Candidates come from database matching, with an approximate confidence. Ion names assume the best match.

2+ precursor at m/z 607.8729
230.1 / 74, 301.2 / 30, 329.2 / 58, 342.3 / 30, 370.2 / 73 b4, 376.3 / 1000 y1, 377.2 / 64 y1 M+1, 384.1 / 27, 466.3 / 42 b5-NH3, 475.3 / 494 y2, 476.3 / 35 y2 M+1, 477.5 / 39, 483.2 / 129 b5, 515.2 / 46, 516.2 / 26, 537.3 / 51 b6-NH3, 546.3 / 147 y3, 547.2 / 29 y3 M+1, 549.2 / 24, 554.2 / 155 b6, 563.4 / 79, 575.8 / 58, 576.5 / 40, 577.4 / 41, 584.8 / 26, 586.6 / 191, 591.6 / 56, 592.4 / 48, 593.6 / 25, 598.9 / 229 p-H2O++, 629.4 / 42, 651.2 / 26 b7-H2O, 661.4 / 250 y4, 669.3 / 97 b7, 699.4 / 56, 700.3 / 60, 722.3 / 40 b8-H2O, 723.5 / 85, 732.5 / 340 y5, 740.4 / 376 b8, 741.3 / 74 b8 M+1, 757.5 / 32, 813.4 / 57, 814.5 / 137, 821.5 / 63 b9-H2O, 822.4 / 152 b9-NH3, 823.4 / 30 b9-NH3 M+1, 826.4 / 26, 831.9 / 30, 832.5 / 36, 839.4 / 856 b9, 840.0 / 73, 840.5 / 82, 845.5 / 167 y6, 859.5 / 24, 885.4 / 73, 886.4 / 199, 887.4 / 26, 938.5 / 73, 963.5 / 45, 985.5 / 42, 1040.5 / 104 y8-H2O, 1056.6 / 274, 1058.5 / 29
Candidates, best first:
#1 GVNVLADAVK[TMT6plex] (99%)
Formula: C51[13C]4H96N13[15N]O16; Monoisotopic mass: 1213.7233 Da; Mass error: +6.5 ppm; Bonds covered: 6 of 9; Protein match: Chaperonin GroEL (groEL, P0A6F7); Protein's organism: Escherichia coli; Stretches of unproven order: G1-V4

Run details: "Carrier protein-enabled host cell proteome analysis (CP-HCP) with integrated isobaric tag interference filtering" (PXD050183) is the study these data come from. Derived from Escherichia coli. Conditions of this sample: strain: DH5-alpha; material: cell lysate digest; medium: LB broth. Protein digestion was performed with trypsin. Instrument = Orbitrap Fusion; fragmentation = CID. MS2 resolution: low (0.5 m/z tolerance).